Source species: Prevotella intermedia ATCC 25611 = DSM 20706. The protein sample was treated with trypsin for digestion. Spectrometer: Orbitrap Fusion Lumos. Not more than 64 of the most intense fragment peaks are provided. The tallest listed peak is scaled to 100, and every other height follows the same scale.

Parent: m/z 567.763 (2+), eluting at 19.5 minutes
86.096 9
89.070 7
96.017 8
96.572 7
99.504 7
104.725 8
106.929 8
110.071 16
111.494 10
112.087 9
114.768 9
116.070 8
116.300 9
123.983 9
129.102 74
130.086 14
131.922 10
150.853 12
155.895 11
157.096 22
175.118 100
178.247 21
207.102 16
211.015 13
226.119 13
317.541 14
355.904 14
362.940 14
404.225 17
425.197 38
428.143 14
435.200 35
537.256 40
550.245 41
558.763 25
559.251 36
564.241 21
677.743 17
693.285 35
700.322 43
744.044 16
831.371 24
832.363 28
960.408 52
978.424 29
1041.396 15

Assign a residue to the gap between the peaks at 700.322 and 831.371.
The interval measures 131.049 and matches methionine (M), residue mass 131.040.

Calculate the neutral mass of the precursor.
1133.511 Da. Working: subtract the proton mass 1.00728 from the m/z, then multiply by 2.

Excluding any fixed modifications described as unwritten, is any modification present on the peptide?
Nope.

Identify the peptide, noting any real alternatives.
GVEREEMER
How sure: 0.99

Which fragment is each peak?
112.087 (imm R-NH3), 129.102 (a(2)), 157.096 (b(2)), 175.118 (y(1)), 425.197 (y(6)^2), 435.200 (y(3)), 558.763 (prec-H2O^2), 559.251 (prec-NH3^2), 564.241 (y(4)), 693.285 (y(5)), 700.322 (b(6)), 831.371 (b(7)), 832.363 (y(6)-NH3), 960.408 (b(8)), 978.424 (y(7))

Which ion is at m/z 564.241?
The peak at m/z 564.241 is assigned to y(4), which represents the last 4 residues (EMER), charge 1+.

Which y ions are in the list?
y1, y3, y4, y5, y6 and y7.

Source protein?
Glutamate synthase (NADPH), homotetrameric (gltA, A0A2M8M717), residues 261 to 269; it is shared, with other genes numbering 3.